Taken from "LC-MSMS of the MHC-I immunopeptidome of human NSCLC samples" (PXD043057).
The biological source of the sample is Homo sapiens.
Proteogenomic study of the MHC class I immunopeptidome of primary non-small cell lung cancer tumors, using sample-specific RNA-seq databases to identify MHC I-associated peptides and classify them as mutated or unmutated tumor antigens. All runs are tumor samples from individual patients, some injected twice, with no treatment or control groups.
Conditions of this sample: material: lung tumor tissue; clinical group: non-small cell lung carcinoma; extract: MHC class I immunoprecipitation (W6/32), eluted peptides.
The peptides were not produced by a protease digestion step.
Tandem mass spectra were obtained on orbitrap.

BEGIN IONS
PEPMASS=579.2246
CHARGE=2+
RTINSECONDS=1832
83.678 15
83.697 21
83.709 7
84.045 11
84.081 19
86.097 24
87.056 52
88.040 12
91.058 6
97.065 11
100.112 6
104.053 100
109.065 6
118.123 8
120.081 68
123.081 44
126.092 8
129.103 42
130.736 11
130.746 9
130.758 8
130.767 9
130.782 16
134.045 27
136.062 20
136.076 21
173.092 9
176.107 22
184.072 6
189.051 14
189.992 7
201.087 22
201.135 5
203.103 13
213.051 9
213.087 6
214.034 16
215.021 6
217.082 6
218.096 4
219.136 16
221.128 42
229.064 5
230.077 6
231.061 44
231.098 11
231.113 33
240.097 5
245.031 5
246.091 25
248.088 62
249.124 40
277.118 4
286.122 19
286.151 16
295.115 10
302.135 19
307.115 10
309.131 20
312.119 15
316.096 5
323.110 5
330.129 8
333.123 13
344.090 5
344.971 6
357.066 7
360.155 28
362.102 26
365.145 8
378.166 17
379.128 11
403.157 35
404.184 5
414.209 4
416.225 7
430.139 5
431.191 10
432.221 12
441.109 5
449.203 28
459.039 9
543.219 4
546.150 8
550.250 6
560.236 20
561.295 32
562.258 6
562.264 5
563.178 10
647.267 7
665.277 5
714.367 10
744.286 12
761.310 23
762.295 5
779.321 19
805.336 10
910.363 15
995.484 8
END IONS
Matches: {"FTEAESNMND": "almost certain, 99%"}
Chemical formula: C46H68N12O21S
Calculated mass: 1156.4343 Da
Error: +0.3 ppm
Intensity explained: 55%
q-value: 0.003
Neutral mass: 1156.435 Da
Residues whose order the peaks leave open: F1-T2, E5-S6
Interpreted peaks: {"84.045": "imm E-H2O", "87.056": "imm N", "88.040": "imm D", "104.053": "imm M", "120.081": "imm F", "134.045": "y1", "173.092": "int(EA-CO)", "201.087": "int(EA)", "203.103": "int(TE-CO)", "213.087": "int(TE-H2O)", "217.082": "int(ES)", "218.096": "int(NM-CO)", "221.128": "a2", "230.077": "y2-H2O", "231.061": "y2-NH3", "231.098": "int(TE)", "231.113": "b2-H2O", "246.091": "int(NM)", "248.088": "y2", "249.124": "b2", "302.135": "int(TEA)", "312.119": "int(EAE-H2O)", "330.129": "int(EAE)", "333.123": "int(SNM)", "360.155": "b3-H2O", "362.102": "y3-NH3", "378.166": "b3", "379.128": "y3", "431.191": "b4-H2O", "449.203": "b4", "560.236": "b5-H2O", "563.178": "y5-NH3", "647.267": "b6-H2O", "665.277": "b6", "761.310": "b7-H2O", "762.295": "b7-NH3", "779.321": "b7", "910.363": "b8"}